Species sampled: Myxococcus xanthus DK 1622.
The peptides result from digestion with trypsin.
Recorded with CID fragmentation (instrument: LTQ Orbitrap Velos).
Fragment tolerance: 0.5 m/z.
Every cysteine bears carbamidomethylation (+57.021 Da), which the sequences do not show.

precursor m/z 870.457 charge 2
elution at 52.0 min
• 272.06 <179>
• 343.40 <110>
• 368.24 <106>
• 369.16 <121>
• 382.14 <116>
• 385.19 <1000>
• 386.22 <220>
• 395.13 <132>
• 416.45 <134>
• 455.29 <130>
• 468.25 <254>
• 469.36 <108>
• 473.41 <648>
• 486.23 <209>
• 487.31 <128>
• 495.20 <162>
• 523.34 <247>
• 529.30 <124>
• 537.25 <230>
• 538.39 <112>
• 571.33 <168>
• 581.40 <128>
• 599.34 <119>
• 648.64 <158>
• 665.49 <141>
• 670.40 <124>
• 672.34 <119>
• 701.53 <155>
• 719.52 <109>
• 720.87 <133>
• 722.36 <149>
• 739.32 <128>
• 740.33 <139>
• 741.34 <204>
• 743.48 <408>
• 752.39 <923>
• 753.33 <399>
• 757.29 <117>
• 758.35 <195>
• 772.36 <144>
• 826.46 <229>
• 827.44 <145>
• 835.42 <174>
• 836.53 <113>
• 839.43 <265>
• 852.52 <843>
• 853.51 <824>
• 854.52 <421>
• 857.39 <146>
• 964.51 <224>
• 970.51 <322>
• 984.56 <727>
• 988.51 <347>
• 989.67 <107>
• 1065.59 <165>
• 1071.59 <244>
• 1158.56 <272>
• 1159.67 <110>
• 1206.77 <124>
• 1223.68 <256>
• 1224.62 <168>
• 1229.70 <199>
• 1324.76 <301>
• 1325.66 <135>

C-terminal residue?
Glutamine, i.e. Q.

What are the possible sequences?
SASAVTGTTVISQGHPVQ
Match confidence: firm

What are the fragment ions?
y5 at 537.25, y6 at 665.49, y7 at 752.39, y9 at 964.51, y10 at 1065.59, y12 at 1223.68, y13 at 1324.76, b11 at 988.51, b9-H2O at 758.35, b10-H2O at 857.39, b11-H2O at 970.51, y7 13C at 753.33, b11 13C at 989.67, y12 13C at 1224.62, y13 13C at 1325.66

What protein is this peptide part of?
Lipoprotein (MXAN_7199, Q1CWB1), residues 203 to 220.

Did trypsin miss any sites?
None were missed.

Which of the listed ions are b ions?
b11.